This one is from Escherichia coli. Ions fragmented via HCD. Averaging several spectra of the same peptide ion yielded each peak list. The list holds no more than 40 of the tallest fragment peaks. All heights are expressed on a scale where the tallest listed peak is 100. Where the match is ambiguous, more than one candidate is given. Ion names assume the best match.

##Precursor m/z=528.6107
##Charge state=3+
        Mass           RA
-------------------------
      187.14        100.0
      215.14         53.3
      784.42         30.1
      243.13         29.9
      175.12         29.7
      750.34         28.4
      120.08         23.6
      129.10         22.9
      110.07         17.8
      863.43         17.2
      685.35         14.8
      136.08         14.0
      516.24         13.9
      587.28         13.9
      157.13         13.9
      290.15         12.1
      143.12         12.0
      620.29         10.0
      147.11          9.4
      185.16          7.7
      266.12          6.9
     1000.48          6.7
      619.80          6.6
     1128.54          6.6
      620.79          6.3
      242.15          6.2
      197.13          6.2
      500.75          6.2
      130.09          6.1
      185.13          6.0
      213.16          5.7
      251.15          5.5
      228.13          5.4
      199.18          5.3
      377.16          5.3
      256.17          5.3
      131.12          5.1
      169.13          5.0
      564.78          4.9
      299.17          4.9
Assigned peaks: 110.07 (H immonium), 136.08 (Y immonium), 175.12 (y1), 187.14 (a2), 197.13 (b2-H2O), 215.14 (b2), 242.15 (int. LQ), 251.15 (int. HL), 266.12 (int. GAH), 290.15 (y2), 299.17 (int. LQG), 500.75 (y8 2+), 516.24 (y4), 564.78 (y10 2+), 587.28 (y5), 619.80 (y11-H2O 2+), 620.29 (y11-NH3 2+), 620.79 (y11-NH3 2+ iso1), 685.35 (y12 2+), 750.34 (y6), 863.43 (y7), 1000.48 (y8), 1128.54 (y10)
Proposed peptide: TLLQGAHLYAPEDR - 99%
Modifications: none
Chemical formula: C70H110N20O22
Theoretical neutral mass: 1582.8104 Da
Intensity explained: 66%
Bond coverage: 9 of 13
Taxon: Escherichia coli
Order not fixed by the main ion series: T1-L2, L3-Q4, G5-A6, P11-E12